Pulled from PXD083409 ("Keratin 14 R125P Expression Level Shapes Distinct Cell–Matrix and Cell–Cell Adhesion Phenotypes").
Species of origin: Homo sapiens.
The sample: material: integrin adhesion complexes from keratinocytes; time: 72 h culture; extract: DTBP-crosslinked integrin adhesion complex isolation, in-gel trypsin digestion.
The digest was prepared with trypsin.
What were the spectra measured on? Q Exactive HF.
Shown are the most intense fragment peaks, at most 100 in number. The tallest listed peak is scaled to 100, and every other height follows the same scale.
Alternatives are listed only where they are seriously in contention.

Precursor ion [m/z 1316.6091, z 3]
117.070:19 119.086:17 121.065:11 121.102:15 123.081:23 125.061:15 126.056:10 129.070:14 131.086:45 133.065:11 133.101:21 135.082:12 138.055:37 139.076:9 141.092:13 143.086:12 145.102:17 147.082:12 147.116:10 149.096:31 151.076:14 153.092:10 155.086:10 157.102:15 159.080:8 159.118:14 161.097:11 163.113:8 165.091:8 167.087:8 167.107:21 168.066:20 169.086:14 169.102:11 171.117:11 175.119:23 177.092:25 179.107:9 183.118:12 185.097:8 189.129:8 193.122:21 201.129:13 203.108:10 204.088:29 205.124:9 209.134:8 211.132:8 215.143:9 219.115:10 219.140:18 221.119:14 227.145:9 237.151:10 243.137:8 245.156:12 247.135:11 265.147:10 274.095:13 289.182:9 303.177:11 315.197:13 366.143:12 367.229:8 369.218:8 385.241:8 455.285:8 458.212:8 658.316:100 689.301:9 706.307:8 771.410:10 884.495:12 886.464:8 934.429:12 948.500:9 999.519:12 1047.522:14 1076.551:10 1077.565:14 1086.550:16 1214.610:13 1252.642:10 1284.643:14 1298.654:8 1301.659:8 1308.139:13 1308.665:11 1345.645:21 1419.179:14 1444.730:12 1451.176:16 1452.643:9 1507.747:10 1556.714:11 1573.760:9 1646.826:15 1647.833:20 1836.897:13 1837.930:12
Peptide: AFEETQIDIPGGGSHGGSTM(+15.99)SLWEVMQSDLIPEEQR
How sure: 90%
Other candidates: none
Modified residues: oxidation on M20
Elemental formula: C168H259N45O61S2
Precursor mass error: +1.7 ppm
Bonds covered: 15 of 35
Protein's organism: Homo sapiens
Measured neutral mass: 3946.805 Da
Interpreted peaks: 175.119 y1, 219.115 b2, 303.177 y2, 658.316 y5, 706.307 b6, 771.410 y6, 884.495 y7, 934.429 b8, 999.519 y8, 1047.522 b9, 1086.550 y9, 1214.610 y10, 1345.645 y11, 1419.179 y27-CH4SO(2+), 1444.730 y12, 1451.176 y27(2+), 1556.714 y13-NH3, 1573.760 y13